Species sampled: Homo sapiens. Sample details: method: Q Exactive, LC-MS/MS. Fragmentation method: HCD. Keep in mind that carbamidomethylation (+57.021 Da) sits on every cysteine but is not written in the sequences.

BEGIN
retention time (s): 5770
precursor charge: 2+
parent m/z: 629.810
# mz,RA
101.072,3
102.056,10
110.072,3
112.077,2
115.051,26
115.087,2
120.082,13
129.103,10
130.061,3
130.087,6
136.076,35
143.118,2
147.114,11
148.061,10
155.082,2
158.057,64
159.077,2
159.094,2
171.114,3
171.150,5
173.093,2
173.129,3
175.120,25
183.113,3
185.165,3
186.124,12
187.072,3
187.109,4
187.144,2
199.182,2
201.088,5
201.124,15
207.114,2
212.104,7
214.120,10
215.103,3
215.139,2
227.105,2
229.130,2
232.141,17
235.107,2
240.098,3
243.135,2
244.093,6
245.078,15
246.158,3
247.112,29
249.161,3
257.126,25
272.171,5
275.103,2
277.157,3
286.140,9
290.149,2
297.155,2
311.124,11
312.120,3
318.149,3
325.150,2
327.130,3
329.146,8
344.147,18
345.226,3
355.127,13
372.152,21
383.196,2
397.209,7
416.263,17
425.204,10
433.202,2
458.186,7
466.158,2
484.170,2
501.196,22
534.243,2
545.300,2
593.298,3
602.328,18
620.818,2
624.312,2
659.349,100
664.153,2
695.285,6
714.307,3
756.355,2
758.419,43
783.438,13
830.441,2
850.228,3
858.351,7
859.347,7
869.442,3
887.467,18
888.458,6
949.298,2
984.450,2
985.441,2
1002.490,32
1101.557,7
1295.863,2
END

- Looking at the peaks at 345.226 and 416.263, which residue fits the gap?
  The step is 71.037; alanine (A) has residue mass 71.037 and matches it.

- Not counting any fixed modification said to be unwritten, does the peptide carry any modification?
  Yep: carbamylation on the N-terminus.

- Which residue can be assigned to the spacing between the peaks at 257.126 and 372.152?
  Observed difference: 115.026. Matching residue: aspartate (D). Residue mass: 115.027.

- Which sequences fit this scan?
  (+43.01)-NVDEVGGEALGR (prob. 99%)

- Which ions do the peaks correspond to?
  659.349 = y7 | 158.057 = b1 | 758.419 = y8 | 1002.490 = y10 | 115.051 = internal GG | 175.120 = y1 | 257.126 = b2 | 501.196 = b4 | 372.152 = b3 | 602.328 = y6 | 344.147 = internal VDE | 887.467 = y9 | 232.141 = y2 | 416.263 = y4 | 245.078 = internal DE | 355.127 = b3-NH3 | 214.120 = internal VGG | 102.056 = imm. E | 286.140 = internal EVG | 1101.557 = y11 | 244.093 = internal GGE | 201.088 = internal EA | 187.109 = internal VD-CO | 345.226 = y3 | 171.114 = internal LG | 714.307 = b7 | 187.072 = internal GE | 215.103 = internal VD | 240.098 = b2-NH3 | 130.061 = a1 | 173.093 = internal EA-CO | 143.118 = internal LG-CO | 159.077 = internal GE-CO | 484.170 = b4-NH3 | 229.130 = a2

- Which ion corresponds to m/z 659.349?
  You are looking at y7 at m/z 659.349, which corresponds to the last 7 residues (GGEALGR), charge 1+.

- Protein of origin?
  Hemoglobin subunit beta (HBB, P68871), residues 20 to 31.